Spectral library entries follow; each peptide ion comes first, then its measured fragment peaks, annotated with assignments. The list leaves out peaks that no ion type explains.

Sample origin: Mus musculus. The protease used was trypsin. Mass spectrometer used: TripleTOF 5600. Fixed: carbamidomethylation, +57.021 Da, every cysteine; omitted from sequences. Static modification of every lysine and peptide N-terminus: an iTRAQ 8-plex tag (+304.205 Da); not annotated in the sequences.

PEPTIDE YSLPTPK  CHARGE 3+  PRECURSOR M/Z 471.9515
136.0756	16	imm(Y)
305.2084	31	tag ion
440.2775	20	a1
451.3138	100	y1
468.2742	67	b1
527.3043	16	a2
537.2941	95	b2-H2O
548.3715	24	y2
555.3041	82	b2
640.3949	27	a3
650.3836	16	b3-H2O
668.3853	29	b3
Reliability: 0.95

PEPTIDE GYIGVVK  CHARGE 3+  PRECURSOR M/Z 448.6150
136.0758	13	imm(Y)
305.2120	24	tag ion
362.2341	61	b1
451.3132	100	y1
497.2981	50	a2
525.2933	66	b2
550.3803	24	y2
610.3807	7	a3
638.3672	12	b3
695.3948	53	b4
794.4644	10	b5
Reliability: 0.99

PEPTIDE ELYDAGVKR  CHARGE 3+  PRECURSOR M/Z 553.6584
175.1167	43	y1
406.2578	13	a1
434.2487	100	b1
519.3403	9	a2
547.3361	51	b2
590.3881	13	y2-NH3
607.4142	9	y2
710.3969	12	b3
763.5107	11	y4
825.4364	65	b4
834.5396	77	y5
949.5756	21	y6
953.4926	18	b6
1112.6351	8	y7
1225.7281	21	y8
Reliability: 0.99

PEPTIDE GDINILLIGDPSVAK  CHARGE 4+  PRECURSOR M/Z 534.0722
157.0959	7	int. PS-CO
167.0822	13	int. PS-H2O
185.0910	10	int. PS
199.1796	23	int. IL-CO
227.1738	12	int. IL
228.1337	4	int. IN
286.1395	6	int. IGD
362.2334	10	b1
403.2585	4	y5²⁺
451.3158	41	y1
477.2574	83	b2
522.3544	40	y2
590.3400	28	b3
621.4226	13	y3
686.3732	4	b4-H2O
704.3867	100	b4
708.4548	9	y4
789.4783	14	a5
805.5057	12	y5
817.4706	37	b5
930.5574	28	b6
1043.6384	6	b7
Reliability: 0.99

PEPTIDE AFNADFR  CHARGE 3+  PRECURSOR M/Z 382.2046
158.0898	21	y1-NH3
175.1178	49	y1
305.1604	12	y2-NH3
322.1867	77	y2
376.2461	100	b1
419.1957	8	y3-H2O
437.2174	8	y3
508.2520	6	y4
605.2690	11	y5-NH3
622.2946	16	y5
Reliability: 0.99

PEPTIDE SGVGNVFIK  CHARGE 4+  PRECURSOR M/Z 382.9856
305.2110	15	tag ion
364.2404	9	a1
392.2401	37	b1
431.2490	32	b2-H2O
449.2619	68	b2
451.3152	100	y1
520.3309	16	a3
548.3321	32	b3
564.4015	22	y2
587.3444	9	b4-H2O
605.3556	32	b4
701.3742	14	b5-H2O
719.3902	60	b5
Reliability: 0.98